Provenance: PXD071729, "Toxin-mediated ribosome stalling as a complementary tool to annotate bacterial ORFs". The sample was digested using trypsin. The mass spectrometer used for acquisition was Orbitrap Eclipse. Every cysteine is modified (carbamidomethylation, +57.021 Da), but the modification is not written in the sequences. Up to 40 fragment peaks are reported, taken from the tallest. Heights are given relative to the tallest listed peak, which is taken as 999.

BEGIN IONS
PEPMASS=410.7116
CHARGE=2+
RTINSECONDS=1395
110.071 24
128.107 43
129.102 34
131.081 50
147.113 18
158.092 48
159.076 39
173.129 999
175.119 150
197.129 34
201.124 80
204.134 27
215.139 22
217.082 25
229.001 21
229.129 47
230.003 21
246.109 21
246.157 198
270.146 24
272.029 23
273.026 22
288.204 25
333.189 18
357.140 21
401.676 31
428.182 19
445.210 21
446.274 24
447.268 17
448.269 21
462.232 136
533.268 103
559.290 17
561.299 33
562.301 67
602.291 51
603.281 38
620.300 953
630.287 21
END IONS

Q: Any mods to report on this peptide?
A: No modification to report.

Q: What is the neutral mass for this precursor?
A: Using (m/z − 1.00728) × 2, the mass is 819.409 Da.

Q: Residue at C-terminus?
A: Arginine, R.

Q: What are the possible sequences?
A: {"SISASEAR": "99%"}

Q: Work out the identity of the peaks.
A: 131.081 (internal-SA-CO), 158.092 (y1-NH3), 159.076 (internal-SA), 173.129 (a2), 175.119 (y1), 201.124 (b2), 217.082 (internal-SE), 229.129 (y2-NH3), 246.109 (internal-SAS), 246.157 (y2), 270.146 (b3-H2O), 462.232 (y4), 533.268 (y5), 602.291 (y6-H2O), 620.300 (y6)